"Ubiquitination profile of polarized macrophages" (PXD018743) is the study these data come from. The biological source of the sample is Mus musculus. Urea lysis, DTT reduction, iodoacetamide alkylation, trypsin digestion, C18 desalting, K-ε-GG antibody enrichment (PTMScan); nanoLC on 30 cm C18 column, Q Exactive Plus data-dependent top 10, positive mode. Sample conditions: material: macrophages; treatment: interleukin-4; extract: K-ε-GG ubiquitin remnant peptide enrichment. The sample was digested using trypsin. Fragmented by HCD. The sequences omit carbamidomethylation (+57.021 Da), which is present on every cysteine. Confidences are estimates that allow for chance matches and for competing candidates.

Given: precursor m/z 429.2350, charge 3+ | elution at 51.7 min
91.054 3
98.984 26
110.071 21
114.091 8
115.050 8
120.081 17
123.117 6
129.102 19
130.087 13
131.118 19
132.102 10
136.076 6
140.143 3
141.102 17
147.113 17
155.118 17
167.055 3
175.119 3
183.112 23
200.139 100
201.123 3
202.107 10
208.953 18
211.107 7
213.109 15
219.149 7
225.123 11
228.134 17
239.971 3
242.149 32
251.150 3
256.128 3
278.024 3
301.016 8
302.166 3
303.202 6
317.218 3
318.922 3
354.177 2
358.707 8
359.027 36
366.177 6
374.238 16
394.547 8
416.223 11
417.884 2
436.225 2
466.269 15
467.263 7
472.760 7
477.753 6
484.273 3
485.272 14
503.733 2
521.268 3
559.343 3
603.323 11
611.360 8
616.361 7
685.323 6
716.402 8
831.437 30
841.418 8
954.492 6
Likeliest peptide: NINIDIHYGVK
Chance of being right: 99%
Other possibilities: none
Molecular formula: C58H92N16O17 | Theoretical neutral mass: 1284.6826 Da | Error: +0.4 ppm | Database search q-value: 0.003 | Organism: Mus musculus
Fragment annotation: 147.113 y1 | 303.202 y3 | 466.269 y4 | 603.323 y5 | 302.166 y5²⁺ | 716.402 y6 | 358.707 y6²⁺ | 831.437 y7 | 416.223 y7²⁺ | 472.760 y8²⁺ | 228.134 b2 | 129.102 y1-H2O | 130.087 y1-NH3 | 225.123 y4-NH3²⁺ | 521.268 y9-NH3²⁺ | 211.107 b2-NH3 | 200.139 a2 | 251.150 internal-IH | 366.177 internal-DIH | 110.071 imm(H) | 136.076 imm(Y)